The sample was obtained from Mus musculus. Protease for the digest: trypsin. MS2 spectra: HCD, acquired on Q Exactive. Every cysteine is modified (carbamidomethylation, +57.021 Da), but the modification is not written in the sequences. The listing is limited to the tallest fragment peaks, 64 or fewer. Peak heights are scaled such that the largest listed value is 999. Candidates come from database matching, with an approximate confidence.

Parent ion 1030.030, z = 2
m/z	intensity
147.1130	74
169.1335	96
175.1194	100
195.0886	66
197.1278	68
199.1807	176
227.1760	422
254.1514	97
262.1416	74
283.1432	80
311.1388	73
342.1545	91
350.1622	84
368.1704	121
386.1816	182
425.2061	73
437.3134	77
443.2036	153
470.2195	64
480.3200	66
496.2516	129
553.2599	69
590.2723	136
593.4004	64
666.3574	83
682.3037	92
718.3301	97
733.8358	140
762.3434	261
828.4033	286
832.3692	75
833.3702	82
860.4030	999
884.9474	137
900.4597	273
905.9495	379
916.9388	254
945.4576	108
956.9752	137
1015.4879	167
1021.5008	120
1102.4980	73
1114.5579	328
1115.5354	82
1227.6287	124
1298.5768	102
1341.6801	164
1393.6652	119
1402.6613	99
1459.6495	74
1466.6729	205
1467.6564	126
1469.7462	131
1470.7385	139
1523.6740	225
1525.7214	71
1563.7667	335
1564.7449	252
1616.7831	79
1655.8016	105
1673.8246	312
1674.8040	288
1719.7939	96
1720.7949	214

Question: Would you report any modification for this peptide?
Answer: Yes, oxidation on M13.

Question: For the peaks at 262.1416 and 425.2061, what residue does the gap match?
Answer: Difference 163.0645, in line with tyrosine (Y) (residue mass 163.0633).

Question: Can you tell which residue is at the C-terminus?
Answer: Lysine, symbol K.

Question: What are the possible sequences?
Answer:
#1 LILPVGPAGGNQM(+15.99)LEQYDK, probability 99%

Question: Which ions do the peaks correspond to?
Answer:
y16^2+	860.4030
b2	227.1760
y16-CH4SO^2+	828.4033
y14^2+	762.3434
y17^2+	916.9388
y14	1523.6740
y13	1466.6729
a2	199.1807
y13^2+	733.8358
y17-CH4SO^2+	884.9474
parent-NH3^2+	1021.5008
y16-CH4SO	1655.8016
y11	1298.5768
y13-CH4SO	1402.6613
PVG internal	254.1514
y16	1719.7939
y5	682.3037
b4	437.3134
y1	147.1130
y2	262.1416
y3	425.2061
y4	553.2599
b6	593.4004